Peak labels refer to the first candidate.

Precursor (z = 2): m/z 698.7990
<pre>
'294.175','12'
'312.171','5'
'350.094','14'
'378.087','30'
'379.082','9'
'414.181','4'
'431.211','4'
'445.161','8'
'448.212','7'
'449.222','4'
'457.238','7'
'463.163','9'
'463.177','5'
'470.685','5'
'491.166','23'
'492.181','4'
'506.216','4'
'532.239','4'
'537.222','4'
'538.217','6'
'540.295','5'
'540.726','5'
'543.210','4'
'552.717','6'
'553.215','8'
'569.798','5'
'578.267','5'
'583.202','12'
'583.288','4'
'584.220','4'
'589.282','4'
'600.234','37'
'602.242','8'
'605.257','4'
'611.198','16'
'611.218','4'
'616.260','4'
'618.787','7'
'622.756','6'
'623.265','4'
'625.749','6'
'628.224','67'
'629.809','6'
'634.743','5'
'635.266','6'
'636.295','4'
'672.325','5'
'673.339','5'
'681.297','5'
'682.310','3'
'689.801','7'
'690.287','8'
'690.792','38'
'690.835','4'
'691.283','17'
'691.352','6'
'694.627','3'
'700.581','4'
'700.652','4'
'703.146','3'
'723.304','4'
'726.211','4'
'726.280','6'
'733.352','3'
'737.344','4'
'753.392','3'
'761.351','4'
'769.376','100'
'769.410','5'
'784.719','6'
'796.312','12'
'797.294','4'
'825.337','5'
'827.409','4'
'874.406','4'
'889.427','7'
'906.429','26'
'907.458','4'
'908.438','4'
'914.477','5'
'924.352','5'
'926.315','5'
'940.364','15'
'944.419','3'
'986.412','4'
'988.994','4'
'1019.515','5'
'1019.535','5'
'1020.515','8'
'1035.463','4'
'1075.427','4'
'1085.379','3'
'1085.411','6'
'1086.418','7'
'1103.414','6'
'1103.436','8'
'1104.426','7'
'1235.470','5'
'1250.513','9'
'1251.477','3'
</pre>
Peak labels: 294.175 is y2; 457.238 is y3; 672.325 is y6; 769.376 is y7; 906.429 is y8; 1019.515 is y9; 618.787 is y11 2+; 378.087 is b3; 491.166 is b4; 628.224 is b5; 796.312 is b7; 940.364 is b9; 470.685 is b9 2+; 1103.414 is b10; 625.749 is b11 2+; 1085.411 is b10-H2O; 543.210 is b10-H2O 2+; 350.094 is a3; 600.234 is a5; 1075.427 is a10; 689.801 is precursor-H2O 2+; 690.287 is precursor-NH3 2+; 1086.418 is b10-H2O isotope; 1104.426 is b10 isotope
Call: C(+57.02)GC(+57.02)LHPAGSYFK
Certainty: secure
Modified residues: carbamidomethylation on C1 and carbamidomethylation on C3
Precursor neutral mass: 1395.583 Da
Order not fixed by the main ion series: G2-C3, G8-S9

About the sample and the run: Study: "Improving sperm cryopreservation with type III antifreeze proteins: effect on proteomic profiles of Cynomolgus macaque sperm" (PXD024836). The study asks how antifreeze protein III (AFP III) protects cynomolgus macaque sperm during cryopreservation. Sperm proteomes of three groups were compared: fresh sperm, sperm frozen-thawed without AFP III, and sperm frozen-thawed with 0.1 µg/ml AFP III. The sample: organism: Macaca fascicularis; material: sperm. Cleavage enzyme: trypsin. Instrument | timsTOF Pro.